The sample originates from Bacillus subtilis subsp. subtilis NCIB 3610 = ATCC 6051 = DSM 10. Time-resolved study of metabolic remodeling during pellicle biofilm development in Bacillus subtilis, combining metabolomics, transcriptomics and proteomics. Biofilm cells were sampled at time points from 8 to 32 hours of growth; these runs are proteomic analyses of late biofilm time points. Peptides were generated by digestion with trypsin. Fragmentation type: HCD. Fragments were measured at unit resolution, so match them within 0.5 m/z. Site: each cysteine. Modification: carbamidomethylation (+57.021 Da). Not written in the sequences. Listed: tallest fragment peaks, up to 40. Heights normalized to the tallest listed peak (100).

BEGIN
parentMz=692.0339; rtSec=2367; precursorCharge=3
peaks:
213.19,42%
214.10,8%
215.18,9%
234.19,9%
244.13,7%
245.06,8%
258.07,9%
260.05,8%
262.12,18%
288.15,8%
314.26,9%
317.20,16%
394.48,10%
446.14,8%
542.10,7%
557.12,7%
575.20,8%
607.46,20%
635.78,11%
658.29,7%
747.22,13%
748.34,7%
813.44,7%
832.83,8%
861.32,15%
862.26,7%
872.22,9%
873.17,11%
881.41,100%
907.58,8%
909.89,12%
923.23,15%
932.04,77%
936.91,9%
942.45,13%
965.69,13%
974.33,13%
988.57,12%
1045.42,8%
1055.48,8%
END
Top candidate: VLTPYRLEQLNGDEEGIK
Confidence: confident, 99%
Mods: none
Molecular formula: C91H148N24O31
Calculated mass: 2073.0742 Da
Observed mass: 2073.080 Da
Assigned peaks: 260.05 is y2, 317.20 is y3, 446.14 is y4, 575.20 is y5, 747.22 is y7, 861.32 is y8, 974.33 is y9, 832.83 is y14(2+), 881.41 is y15(2+), 213.19 is b2, 314.26 is b3, 607.46 is b10(2+) or y11-18(2+), 748.34 is y7 isotope, 862.26 is y8 isotope